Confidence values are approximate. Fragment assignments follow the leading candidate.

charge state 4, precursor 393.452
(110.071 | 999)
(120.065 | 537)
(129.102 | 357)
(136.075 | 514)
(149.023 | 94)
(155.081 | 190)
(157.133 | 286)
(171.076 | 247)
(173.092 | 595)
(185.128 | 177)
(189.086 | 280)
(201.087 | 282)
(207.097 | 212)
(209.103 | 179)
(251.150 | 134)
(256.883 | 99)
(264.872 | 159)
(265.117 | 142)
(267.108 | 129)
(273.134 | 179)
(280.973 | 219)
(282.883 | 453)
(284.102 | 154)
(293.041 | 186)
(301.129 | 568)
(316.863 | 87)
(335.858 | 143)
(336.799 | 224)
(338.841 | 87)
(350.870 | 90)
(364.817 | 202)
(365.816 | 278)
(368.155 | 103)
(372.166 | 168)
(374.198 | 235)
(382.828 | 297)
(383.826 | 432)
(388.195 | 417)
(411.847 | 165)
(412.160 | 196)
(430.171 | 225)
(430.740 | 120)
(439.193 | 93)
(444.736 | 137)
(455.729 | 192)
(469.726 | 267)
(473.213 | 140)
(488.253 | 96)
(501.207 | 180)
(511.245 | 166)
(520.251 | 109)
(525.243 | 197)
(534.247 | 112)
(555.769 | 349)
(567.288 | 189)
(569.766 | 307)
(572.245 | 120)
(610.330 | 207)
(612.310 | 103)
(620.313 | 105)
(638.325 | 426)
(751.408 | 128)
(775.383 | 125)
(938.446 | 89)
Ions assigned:
| m/z | ion |
|---|---|
| 120.065 | y1 |
| 207.097 | y2 |
| 185.128 | b2 |
| 189.086 | y2-H2O |
| 620.313 | y11-H2O^2+ |
| 157.133 | a2 |
| 368.155 | int(TEH) |
| 372.166 | int(YHA) |
| 412.160 | int(EYH-H2O) |
| 430.171 | int(EYH) |
| 439.193 | int(ATEH) |
| 501.207 | int(AEYH) |
| 110.071 | Imm-H |
| 136.075 | Imm-Y |
Candidate sequences:
  LAEYHAKATEHLST (prob. 0.60)

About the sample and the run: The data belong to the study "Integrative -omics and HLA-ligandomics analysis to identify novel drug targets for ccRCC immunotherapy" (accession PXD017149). The specimen is from Homo sapiens. Experimental condition: material: tumor tissue; clinical group: clear cell renal cell carcinoma; extract: HLA class II peptides (Tü39 and L243 immunoprecipitation). There was no protease digestion in this experiment. Instrument = LTQ Orbitrap; fragmentation = HCD.